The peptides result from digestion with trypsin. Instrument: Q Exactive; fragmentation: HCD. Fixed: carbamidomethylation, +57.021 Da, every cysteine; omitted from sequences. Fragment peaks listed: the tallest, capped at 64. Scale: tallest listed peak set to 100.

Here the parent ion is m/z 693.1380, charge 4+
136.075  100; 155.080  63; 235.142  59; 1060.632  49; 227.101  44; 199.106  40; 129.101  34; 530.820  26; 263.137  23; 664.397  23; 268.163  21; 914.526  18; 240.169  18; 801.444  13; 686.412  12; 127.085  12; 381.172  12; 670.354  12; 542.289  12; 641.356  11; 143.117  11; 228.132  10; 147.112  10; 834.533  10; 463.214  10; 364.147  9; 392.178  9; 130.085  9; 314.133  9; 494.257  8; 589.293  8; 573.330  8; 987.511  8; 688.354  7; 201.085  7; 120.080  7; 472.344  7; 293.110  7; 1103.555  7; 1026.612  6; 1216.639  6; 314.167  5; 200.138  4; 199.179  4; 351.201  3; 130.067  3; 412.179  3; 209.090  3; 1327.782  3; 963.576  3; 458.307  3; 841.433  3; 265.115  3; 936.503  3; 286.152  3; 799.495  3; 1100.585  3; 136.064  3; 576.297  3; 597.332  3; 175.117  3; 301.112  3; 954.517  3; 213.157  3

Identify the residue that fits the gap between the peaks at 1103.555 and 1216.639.
Here the gap is 113.084, a match for leucine or isoleucine (L/I) with its residue mass of 113.084.

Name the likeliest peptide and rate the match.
{"VYEAIVKGENIPEPGIPESFKVLIK": 0.99}

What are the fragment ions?
147.112 = y1 | 472.344 = y4 | 834.533 = y7 | 963.576 = y8 | 1060.632 = y9 | 530.820 = y9 2+ | 1327.782 = y12 | 664.397 = y12 2+ | 263.137 = b2 | 392.178 = b3 | 463.214 = b4 | 576.297 = b5 | 1103.555 = b10 | 1216.639 = b11 | 129.101 = y1-H2O | 130.085 = y1-NH3 | 235.142 = a2 | 127.085 = internal-PG-CO | 155.080 = internal-PG | 199.106 = internal-PE-CO | 200.138 = internal-NI-CO | 201.085 = internal-EA | 209.090 = internal-PE-H2O | 213.157 = internal-IV | 227.101 = internal-PE | 228.132 = internal-NI | 265.115 = internal-YE-CO | 268.163 = internal-PGI | 293.110 = internal-YE | 301.112 = internal-GEN | 314.133 = internal-PES | 314.167 = internal-EAI | 364.147 = internal-YEA | 381.172 = internal-PEPG | 494.257 = internal-PEPGI | 589.293 = internal-PESFK | 120.080 = imm(F) | 136.075 = imm(Y)

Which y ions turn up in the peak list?
y1, y4, y7, y8, y9 and y12.